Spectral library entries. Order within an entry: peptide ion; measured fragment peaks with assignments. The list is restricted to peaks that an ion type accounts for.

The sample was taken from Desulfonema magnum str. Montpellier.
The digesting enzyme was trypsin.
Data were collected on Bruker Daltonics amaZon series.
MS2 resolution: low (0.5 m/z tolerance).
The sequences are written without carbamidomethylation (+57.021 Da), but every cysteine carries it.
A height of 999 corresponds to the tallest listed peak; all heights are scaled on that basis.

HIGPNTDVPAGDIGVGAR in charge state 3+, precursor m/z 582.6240
pico m/z 456.77, int. 999 [y10^2]
pico m/z 644.31, int. 367 [b13^2]
pico m/z 722.37, int. 298 [b15^2]
pico m/z 834.44, int. 263 [b8]
pico m/z 417.75, int. 230 [b8^2]
pico m/z 912.53, int. 214 [y10]
pico m/z 750.93, int. 194 [b16^2]
pico m/z 459.33, int. 151 [y5]
pico m/z 786.42, int. 112 [b17^2]
pico m/z 816.30, int. 112 [b8-H2O]
pico m/z 501.58, int. 111 [b10^2]
pico m/z 673.32, int. 110 [b14^2]
pico m/z 663.79, int. 105 [b14-H2O^2]
pico m/z 735.36, int. 90 [b7]
pico m/z 635.34, int. 67 [b13-H2O^2]
pico m/z 303.12, int. 59 [y3]
pico m/z 687.41, int. 52 [y7]
pico m/z 530.29, int. 48 [b11^2]
pico m/z 175.21, int. 45 [y1]
pico m/z 798.41, int. 42 [y9-NH3]
pico m/z 466.21, int. 41 [b9^2]
pico m/z 447.79, int. 38 [y10-H2O^2]
pico m/z 368.11, int. 35 [b7^2]
pico m/z 519.41, int. 30 [b5]
pico m/z 564.07, int. 26 [y12^2]
ID confidence: firm, 99%